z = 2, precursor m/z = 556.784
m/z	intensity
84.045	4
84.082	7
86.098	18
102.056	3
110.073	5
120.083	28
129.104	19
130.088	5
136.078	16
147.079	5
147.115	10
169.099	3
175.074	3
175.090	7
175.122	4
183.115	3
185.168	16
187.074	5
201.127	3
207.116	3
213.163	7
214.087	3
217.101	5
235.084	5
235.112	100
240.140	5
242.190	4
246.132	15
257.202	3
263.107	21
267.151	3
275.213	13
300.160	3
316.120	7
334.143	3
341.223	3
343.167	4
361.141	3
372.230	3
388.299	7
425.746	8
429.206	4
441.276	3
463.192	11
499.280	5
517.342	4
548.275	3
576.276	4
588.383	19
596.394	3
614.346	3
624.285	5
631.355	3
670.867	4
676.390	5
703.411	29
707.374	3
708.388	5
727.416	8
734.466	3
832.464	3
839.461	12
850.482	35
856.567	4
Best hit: DFFDAEIKK
Assignment confidence: 99%
Alternative assignments: none close
Mods: none
Calculated monoisotopic mass: 1111.5550 Da
Matched intensity: 67%
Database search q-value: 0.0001
Species: Homo sapiens
Observed mass: 1111.553 Da
Labelled peaks: a2 235.11; y7 850.48; y6 703.41; immonium F 120.08; b2 263.11; y5 588.38; y1-H2O 129.10; immonium L/I 86.10; y2 275.21; int(FDAE) 463.19; y1 147.12; y7 2+ 425.75; int(DAE) 316.12; y3 388.30; immonium K-NH3 84.08; y1-NH3 130.09; y8 2+ 499.28; int(DA) 187.07; y4 517.34; int(IK) 242.19; immonium E-H2O 84.05; int(DAEI) 429.21; y2-H2O 257.20; immonium E 102.06; y7-H2O 832.46; precursor-NH3 2+ 548.28; int(FDA) 334.14

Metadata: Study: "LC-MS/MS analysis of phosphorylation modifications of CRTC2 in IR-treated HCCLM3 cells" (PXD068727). Sample species: Homo sapiens. Conditions of this sample: strain: HCCLM3; material: cells; treatment: ionizing irradiation; extract: CRTC2 pull-down, tryptic digest. Protein digestion was performed with trypsin. Instrument and fragmentation method: Orbitrap Eclipse, HCD.